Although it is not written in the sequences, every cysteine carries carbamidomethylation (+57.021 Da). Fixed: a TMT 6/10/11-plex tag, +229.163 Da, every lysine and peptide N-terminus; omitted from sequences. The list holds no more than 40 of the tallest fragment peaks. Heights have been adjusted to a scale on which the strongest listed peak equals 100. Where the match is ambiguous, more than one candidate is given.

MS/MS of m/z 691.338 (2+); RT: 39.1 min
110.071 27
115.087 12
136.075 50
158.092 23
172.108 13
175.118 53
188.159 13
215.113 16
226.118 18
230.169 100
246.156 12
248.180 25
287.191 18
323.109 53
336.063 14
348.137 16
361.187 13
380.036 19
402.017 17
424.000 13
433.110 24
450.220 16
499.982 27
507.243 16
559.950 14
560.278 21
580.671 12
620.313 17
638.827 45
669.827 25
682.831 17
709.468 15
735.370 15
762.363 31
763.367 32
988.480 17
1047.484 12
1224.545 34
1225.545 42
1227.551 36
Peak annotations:
ion	m/z
imm(Y)	136.075
y1-NH3	158.092
y1	175.118
y2-NH3	215.113
internal PAG	226.118
tag ion	230.169
b1	287.191
y7(2+)	361.187
b2	450.220
b3	507.243
y6	620.313
p-NH3(2+)	682.831
b6	762.363
Best candidate: GM(diox)GPGTPAGYGR, 0.90
Modifications: dioxidation on M2
Chemical formula: C55[13C]4H93N16[15N]O19S
Theoretical neutral mass: 1380.6659 Da
Bond coverage: 6 of 11
Precursor neutral mass: 1380.661 Da

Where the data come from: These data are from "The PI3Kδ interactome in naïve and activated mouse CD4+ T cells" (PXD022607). Origin (species): Mus musculus. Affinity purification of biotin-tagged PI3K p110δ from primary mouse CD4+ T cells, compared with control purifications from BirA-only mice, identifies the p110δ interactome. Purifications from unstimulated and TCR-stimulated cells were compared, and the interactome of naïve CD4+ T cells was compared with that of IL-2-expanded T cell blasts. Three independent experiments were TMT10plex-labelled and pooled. Conditions of this sample: material: CD4+ T cell blasts; extract: streptavidin affinity purification; mixed: p110δ-AviTag vs control pull-down, unstimulated vs TCR-stimulated. The protein sample was treated with trypsin for digestion. The peptide ions were fragmented by HCD; the mass spectrometer was Q Exactive Plus.